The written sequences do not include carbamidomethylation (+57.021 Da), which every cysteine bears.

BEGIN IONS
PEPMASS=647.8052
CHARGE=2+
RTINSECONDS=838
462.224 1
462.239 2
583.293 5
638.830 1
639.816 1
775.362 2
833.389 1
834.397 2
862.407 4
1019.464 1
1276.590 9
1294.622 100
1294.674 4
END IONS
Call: EFRSPTDGETR
Certainty: 90%
Modified residues: none | Calculated monoisotopic mass: 1293.5949 Da | Precursor error: +0.7 ppm | Precursor neutral mass: 1293.596 Da | Order not fixed by the main ion series: F2-R3, P5-D7, G8-E9, T10-R11
Peak labels:
462.22 y4
775.36 y7
862.41 y8
583.29 y10²⁺
833.39 b7
1019.46 b9
1294.62 p

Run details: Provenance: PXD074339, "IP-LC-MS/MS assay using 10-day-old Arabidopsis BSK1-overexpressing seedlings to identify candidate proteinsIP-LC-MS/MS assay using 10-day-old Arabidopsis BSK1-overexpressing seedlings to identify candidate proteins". The biological source of the sample is Arabidopsis thaliana. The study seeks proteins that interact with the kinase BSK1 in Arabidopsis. Recorded for this sample: material: seedlings; time: 10 days; extract: anti-GFP immunoprecipitation. Digestion of the proteins employed trypsin. The measurements used timsTOF Pro as the mass spectrometer and CID for fragmentation.